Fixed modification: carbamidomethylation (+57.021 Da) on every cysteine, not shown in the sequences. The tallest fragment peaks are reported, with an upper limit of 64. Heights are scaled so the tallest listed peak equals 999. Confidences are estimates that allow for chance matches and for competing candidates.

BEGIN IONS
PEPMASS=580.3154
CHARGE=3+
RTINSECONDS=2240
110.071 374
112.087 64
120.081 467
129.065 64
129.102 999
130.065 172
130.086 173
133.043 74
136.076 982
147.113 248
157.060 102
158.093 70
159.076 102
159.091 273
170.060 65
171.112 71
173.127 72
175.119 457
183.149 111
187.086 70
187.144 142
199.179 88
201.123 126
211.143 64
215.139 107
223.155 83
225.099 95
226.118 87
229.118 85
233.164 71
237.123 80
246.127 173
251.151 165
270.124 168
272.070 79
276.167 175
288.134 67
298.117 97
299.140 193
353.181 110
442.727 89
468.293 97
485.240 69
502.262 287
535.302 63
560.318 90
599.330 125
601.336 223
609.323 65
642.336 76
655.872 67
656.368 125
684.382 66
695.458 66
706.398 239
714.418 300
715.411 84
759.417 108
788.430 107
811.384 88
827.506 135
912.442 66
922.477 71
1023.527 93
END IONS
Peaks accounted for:
y1 +R: 175.119
y2 +T: 276.167
y4 +PE: 502.262
y5 +V: 601.336
y6 +I: 714.418
y7 +L: 827.506
b7: 912.442
y1-NH3: 158.093
y4-NH3: 485.240
immonium H: 110.071
immonium R-NH3: 112.087
immonium W: 159.091
Candidates, best first:
1. KLWMESHLIVPETR 0.90
Chemical formula: C79H127N21O21S | Calculated monoisotopic mass: 1737.9236 Da | Explained intensity: 25% | Bond coverage: 6 of 13 | Residues whose order the peaks leave open: K1-H7, P11-E12

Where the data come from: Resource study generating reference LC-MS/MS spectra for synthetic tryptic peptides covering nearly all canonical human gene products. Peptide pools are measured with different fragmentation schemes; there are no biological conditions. The sample: run type: standard. Fragmentation mode: HCD. Material: synthetic peptides.